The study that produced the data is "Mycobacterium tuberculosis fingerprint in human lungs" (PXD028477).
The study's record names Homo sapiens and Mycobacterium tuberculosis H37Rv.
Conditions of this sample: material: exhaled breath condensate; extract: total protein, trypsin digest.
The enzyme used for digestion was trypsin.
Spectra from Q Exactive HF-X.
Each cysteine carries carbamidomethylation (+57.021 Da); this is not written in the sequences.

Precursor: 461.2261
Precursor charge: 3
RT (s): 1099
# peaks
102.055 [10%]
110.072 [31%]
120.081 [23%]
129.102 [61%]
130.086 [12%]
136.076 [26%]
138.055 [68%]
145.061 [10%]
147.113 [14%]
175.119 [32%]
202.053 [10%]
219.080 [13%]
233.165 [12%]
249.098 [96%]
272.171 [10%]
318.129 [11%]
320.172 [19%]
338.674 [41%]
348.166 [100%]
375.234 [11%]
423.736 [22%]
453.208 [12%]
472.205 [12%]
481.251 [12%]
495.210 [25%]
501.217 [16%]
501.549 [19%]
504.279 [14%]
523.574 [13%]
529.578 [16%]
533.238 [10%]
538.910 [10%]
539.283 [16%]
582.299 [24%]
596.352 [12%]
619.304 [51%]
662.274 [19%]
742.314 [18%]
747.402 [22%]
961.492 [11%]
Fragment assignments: y1 +R = 175.119, y3 +LS = 375.234, y4 +E = 504.279, y5 +D = 619.304, y6 +K = 747.402, y7++ +V = 423.736, y8 +D = 961.492, y8++ = 481.251, y10++ +TT = 582.299, b2 +AM[+15.9949] = 219.080, b5-CH4SO = 472.205, b9-H2O++ = 495.210, internal-TTD = 318.129, immonium E = 102.055
Putative peptide: AM[+15.9949]TTDVKDELSR (prob. 99%)
PTMs: oxidation on M2; Molecular formula: C55H96N16O23S; Mass error: +0.7 ppm; Bonds covered: 8 of 11; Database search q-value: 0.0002; Source protein: Probable cell division protein WhiA (whiA, P9WF45); Order not fixed by the main ion series: A1-M2, L10-S11